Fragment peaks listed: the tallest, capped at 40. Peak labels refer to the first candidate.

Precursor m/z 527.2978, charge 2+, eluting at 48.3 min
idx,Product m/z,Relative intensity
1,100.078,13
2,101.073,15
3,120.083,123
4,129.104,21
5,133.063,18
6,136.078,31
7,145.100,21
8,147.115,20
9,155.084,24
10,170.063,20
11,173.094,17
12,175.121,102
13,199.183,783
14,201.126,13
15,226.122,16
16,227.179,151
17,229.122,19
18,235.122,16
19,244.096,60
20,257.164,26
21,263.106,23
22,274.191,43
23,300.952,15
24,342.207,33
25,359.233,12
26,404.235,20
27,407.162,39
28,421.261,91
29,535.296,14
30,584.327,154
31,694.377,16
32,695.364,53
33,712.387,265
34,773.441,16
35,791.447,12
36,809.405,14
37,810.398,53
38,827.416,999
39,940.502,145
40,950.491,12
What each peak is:
- y1 +R, 175.121
- y2 +V, 274.191
- y3 +F, 421.261
- y4 +Y, 584.327
- y5 +Q, 712.387
- y6 +D, 827.416
- y7 +I, 940.502
- b2 +LI, 227.179
- b3 +D, 342.207
- y2-17, 257.164
- y3-17, 404.235
- y5-17, 695.364
- y6-18, 809.405
- a2, 199.183
- ID-28 internal, 201.126
- ID internal, 229.122
- DQ internal, 244.096
- DQY internal, 407.162
- imm. Q, 101.073
- imm. F, 120.083
- imm. Y, 136.078
Best hit: LIDQYFVR - high, 99%
PTMs: none | Molecular formula: C50H76N12O13 | Monoisotopic mass: 1052.5655 Da | Backbone bonds with an ion: 7 of 7 | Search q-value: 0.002 | From protein: DEAD-box ATP-dependent RNA helicase CshA (cshA, A0AAW8RAM1) | Residues: 218-225 | Protein's organism: Carnobacterium divergens | Measured neutral mass: 1052.581 Da | Residues whose order the peaks leave open: none

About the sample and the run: Experimental condition: material: bacterial cells; medium: meat simulation medium; time: exponential growth phase. Digestion protease: trypsin. Spectra were acquired by HCD fragmentation; the instrument was Q Exactive HF-X.